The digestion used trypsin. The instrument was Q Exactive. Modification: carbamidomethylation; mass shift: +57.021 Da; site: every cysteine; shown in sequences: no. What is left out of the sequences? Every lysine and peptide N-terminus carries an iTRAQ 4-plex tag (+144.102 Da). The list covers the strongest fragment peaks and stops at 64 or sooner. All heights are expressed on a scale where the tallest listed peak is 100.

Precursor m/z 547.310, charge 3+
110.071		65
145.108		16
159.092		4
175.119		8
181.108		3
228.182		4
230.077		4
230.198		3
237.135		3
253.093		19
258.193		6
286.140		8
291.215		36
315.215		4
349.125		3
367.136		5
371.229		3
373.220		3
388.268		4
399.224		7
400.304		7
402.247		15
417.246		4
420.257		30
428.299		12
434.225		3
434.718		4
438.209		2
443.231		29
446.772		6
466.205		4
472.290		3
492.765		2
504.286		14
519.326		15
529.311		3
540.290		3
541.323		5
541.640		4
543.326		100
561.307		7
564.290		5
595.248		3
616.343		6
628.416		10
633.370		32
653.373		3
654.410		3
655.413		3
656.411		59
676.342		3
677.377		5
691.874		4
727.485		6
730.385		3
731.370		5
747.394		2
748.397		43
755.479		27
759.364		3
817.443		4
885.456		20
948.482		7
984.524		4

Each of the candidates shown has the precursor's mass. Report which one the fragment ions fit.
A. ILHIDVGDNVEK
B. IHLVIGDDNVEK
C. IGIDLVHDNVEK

Answer: C

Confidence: 99%
Assignments: 110.071 [immonium H] | 145.108 [tag ion] | 230.077 [internal DN] | 230.198 [a1] | 237.135 [internal VH] | 253.093 [internal HD] | 258.193 [b1] | 286.140 [internal GID] | 291.215 [y1] | 315.215 [b2] | 367.136 [internal HDN] | 399.224 [internal GIDL] | 400.304 [a3] | 402.247 [y2-18] | 420.257 [y2] | 428.299 [b3] | 434.225 [y6-18(2+)] | 434.718 [y6-17(2+)] | 443.231 [y6(2+)] | 446.772 [b7(2+)] | 466.205 [internal VHDN] | 492.765 [y7(2+)] | 504.286 [b8(2+)] | 519.326 [y3] | 541.640 [prec-17(3+)] | 543.326 [b4] | 561.307 [b9(2+)] | 616.343 [y4-17] | 628.416 [a5] | 633.370 [y4] | 656.411 [b5] | 691.874 [y11(2+)] | 727.485 [a6] | 730.385 [y5-18] | 731.370 [y5-17] | 748.397 [y5] | 755.479 [b6] | 885.456 [y6] | 984.524 [y7]